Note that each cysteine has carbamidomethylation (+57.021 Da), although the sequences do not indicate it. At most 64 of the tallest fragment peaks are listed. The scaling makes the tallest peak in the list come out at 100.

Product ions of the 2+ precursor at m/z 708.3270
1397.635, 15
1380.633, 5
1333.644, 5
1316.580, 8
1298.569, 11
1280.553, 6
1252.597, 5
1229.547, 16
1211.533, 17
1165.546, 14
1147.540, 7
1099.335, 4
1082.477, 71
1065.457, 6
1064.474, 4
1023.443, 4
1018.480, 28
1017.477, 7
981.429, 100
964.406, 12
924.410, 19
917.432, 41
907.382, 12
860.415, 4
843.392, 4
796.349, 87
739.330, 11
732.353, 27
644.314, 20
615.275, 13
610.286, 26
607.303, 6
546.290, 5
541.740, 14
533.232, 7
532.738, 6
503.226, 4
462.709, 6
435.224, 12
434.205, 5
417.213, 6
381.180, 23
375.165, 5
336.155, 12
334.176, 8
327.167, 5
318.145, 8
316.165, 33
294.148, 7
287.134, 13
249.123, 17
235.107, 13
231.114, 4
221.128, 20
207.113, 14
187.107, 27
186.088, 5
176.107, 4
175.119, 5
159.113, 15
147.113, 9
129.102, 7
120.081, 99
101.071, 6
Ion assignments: y1 +K 147.113, y2 +M(ox) 294.148, y3 +S 381.180, y5 +TQ 610.286, y6 +E 739.330, y7 +G 796.349, y8 +Q 924.410, y8^2 462.709, y9 +G 981.429, y10 +T 1082.477, y10^2 541.740, y11 +F 1229.547, y11^2 615.275, y12 +S 1316.580, b2 +VS 187.107, b3 +F 334.176, b4 +T 435.224, y1-H2O 129.102, y5-CH4SO 546.290, y7-CH4SO 732.353, y8-CH4SO 860.415, y8-NH3 907.382, y9-CH4SO 917.432, y9-NH3 964.406, y10-CH4SO 1018.480, y10-H2O 1064.474, y10-NH3 1065.457, y10-H2O^2 532.738, y10-NH3^2 533.232, y11-CH4SO 1165.546, y11-H2O 1211.533, y12-H2O 1298.569, b3-H2O 316.165, b4-H2O 417.213, a2 159.113, GQ internal 186.088, SF-CO internal 207.113, FT-CO internal 221.128, FT-H2O internal 231.114, SF internal 235.107, FT internal 249.123, TGQ internal 287.134, SFT-H2O internal 318.145, SFT internal 336.155, FTGQ internal 434.205, Imm-Q 101.071, Imm-F 120.081
Interpretation: VSFTGQGETQSM(ox)K - 0.99
Molecular formula: C58H94N16O23S; Calculated monoisotopic mass: 1414.6398 Da; Precursor mass error: -0.3 ppm; Explained intensity: 89%; Cleavages seen: 11 of 12; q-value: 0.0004

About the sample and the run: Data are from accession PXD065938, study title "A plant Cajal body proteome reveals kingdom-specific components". The origin of the sample is Nicotiana benthamiana. Proteins were cut into peptides with trypsin. Where isotope peaks gave a fragment's charge, it was converted to its singly charged m/z.